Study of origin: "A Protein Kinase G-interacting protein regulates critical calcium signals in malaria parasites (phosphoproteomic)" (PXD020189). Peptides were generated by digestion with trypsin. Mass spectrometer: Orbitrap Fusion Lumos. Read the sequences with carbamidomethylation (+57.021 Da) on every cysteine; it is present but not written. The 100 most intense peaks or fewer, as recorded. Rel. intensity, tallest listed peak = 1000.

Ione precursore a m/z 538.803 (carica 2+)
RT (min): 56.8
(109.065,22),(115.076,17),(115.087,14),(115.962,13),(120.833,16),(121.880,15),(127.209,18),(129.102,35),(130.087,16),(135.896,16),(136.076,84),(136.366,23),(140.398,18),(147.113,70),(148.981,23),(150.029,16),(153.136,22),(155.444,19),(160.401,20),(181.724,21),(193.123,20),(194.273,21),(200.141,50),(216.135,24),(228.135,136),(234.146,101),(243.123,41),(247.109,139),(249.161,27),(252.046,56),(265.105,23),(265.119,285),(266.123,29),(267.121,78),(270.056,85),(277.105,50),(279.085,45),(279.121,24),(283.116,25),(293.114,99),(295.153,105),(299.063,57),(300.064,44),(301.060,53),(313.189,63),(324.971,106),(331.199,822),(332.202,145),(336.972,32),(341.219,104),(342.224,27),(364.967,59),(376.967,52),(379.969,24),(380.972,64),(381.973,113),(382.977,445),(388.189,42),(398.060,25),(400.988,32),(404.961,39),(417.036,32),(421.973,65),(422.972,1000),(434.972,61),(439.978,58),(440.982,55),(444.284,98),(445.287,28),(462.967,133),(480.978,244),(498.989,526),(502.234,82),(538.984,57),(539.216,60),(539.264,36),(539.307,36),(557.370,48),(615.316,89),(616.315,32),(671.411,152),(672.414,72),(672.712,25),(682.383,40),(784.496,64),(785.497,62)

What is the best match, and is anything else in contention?
EYINLIPSK
P(correct): 0.99

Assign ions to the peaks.
y1-H2O at 129.102, y1-NH3 at 130.087, immonium Y at 136.076, y1 at 147.113, y2-H2O at 216.135, y2 at 234.146, a2 at 265.119, a2 13C at 266.123, b2 at 293.114, y3-H2O at 313.189, y3 at 331.199, y3 13C at 332.202, internal-INL at 341.219, internal-INL 13C at 342.224, b3-H2O at 388.189, y4 at 444.284, y4 13C at 445.287, b4-H2O at 502.234, y5 at 557.370, b5-H2O at 615.316, b5-H2O 13C at 616.315, y6 at 671.411, y6 13C at 672.414, y7 at 784.496, y7 13C at 785.497

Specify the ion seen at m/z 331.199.
The ion at m/z 331.199 is y3, corresponding to the last 3 residues (PSK), charge 1+.

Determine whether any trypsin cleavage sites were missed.
No, none.